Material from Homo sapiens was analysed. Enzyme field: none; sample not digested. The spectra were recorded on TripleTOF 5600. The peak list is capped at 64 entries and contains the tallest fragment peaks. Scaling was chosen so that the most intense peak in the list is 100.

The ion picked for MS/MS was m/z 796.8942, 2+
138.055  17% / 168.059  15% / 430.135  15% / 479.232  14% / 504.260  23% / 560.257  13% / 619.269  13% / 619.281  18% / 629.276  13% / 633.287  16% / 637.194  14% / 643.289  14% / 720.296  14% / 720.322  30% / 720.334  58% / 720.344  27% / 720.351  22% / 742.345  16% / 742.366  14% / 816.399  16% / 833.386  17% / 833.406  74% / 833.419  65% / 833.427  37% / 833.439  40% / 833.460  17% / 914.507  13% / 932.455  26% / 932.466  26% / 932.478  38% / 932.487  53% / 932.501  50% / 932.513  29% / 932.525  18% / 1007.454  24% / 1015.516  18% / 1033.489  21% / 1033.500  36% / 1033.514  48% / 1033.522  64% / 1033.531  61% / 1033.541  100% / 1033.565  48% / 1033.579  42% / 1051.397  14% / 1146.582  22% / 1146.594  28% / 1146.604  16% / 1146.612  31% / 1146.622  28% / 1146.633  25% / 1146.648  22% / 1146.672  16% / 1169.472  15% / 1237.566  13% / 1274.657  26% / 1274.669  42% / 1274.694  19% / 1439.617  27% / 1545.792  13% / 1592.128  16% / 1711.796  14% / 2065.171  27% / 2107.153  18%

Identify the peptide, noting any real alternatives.
GNM[+15.9949]QLTVLTDRSQGG (0.99)

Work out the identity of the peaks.
833.41: y8, 1033.53: y10, 1274.67: y12, 932.48: y9, 1146.61: y11, 720.32: y7, 504.26: y5, 619.28: y6, 1015.52: y10-H2O, 816.40: y8-NH3, 742.35: b7-H2O, 430.14: b4-NH3, 643.29: b6-H2O, 560.26: b5

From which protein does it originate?
Lysosomal alpha-mannosidase (MAN2B1, O00754), residues 787 to 801.

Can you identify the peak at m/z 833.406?
Assignment for m/z 833.406: y8, i.e. the last 8 residues (LTDRSQGG), charge 1+.